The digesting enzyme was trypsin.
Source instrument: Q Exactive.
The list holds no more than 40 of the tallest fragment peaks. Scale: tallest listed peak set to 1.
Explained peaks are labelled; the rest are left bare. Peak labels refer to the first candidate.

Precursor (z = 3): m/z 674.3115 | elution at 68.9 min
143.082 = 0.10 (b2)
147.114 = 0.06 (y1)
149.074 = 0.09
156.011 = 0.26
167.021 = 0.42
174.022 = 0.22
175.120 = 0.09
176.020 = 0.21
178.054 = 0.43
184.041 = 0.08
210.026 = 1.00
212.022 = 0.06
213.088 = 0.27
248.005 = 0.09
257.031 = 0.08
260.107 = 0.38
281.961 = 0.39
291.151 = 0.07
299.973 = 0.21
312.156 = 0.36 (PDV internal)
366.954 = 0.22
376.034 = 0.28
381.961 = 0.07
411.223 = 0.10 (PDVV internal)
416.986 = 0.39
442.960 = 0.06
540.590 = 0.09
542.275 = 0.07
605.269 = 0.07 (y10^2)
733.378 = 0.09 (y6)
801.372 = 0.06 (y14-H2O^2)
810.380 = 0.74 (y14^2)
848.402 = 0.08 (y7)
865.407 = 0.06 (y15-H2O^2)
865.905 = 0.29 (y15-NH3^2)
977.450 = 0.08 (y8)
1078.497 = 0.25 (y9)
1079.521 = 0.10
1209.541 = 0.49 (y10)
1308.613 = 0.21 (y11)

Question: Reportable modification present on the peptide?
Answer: Nope.

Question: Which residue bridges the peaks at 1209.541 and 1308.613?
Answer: Difference 99.072, in line with valine (V) (residue mass 99.068).

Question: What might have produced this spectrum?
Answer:
1. AAMQPDVVMTEDEKEAEK - 0.99